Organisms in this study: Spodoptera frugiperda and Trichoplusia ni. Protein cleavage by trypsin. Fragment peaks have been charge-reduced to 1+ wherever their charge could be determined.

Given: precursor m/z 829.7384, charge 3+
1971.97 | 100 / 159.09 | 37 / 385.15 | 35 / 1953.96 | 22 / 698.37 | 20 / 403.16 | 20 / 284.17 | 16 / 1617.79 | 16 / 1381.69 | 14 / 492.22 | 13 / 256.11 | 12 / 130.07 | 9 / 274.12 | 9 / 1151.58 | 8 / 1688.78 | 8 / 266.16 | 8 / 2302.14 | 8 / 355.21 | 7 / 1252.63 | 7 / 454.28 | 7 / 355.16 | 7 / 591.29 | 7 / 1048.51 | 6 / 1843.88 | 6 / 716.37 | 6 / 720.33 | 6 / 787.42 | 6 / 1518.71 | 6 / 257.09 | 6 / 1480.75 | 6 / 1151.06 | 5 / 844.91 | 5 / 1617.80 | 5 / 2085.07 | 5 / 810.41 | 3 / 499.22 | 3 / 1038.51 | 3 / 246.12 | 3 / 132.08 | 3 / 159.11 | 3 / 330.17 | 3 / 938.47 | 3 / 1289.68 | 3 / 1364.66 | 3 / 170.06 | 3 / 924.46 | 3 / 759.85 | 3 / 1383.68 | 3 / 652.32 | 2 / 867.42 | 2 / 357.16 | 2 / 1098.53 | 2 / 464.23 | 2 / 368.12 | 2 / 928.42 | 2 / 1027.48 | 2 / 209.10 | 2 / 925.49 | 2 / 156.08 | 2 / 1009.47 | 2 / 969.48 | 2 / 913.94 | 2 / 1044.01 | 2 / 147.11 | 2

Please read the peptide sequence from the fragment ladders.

The precursor is at m/z 829.7384, its charge is 3+, and its neutral mass is 2486.193 Da.

Start at 19.018 (water plus a proton) and follow the y series from the C-terminus:
y1 147.11: +128.09 = K
y2 284.17: +137.06 = H
y3 355.21: +71.04 = A
y4 454.28: +99.07 = V
y6 716.37: +262.09 = a mass that would fit D + F, or M + M
y7 787.42: +71.05 = A
y8 924.46: +137.04 = H
y9 1038.51: +114.05 = N
y10 1151.58: +113.07 = L/I
y11 1252.63: +101.05 = T
y12 1381.69: +129.06 = E
y13 1480.75: +99.06 = V
y14 1617.80: +137.05 = H
y ion 1971.97: +354.17 = an unresolved gap
y ion 2085.07: +113.10 = L/I
How far from the last y ion to MH+? 402.13 = an unresolved gap

b ladder, starting at 1.007 for a proton, read from the N-terminus:
b2 274.12: +273.11 = a mass that would fit C(+57.02) + L/I, or S + W
b3 403.16: +129.04 = E

Result: {273.11}EL{354.17}HVETLNHA{262.09}VAHK, incomplete where a mass is shown. L = Leu or Ile.

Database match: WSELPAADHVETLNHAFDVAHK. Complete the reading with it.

273.11 Da is WS, whose residues add up to 273.111.
354.17 Da is PAAD, whose residues add up to 354.154.
262.09 Da is FD, whose residues add up to 262.095.
Whole peptide: calculated 2486.198 Da, measured 2486.193.

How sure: 0.99
Peak labels:
147.11 → y1
284.17 → y2
355.21 → y3
454.28 → y4
716.37 → y6
787.42 → y7
924.46 → y8
1038.51 → y9
1151.58 → y10
1252.63 → y11
1381.69 → y12
1480.75 → y13
1617.80 → y14
1971.97 → y18
2085.07 → y19
1151.06 → y21²⁺
274.12 → b2
403.16 → b3
266.16 → y2-H2O
698.37 → y6-H2O
1364.66 → y12-NH3
1953.96 → y18-H2O
1098.53 → y20-H2O²⁺
256.11 → b2-H2O
385.15 → b3-H2O
246.12 → a2
209.10 → int. HA
330.17 → int. SEL
355.16 → int. PAAD
492.22 → int. PAADH
591.29 → int. PAADHV
159.09 → Imm-W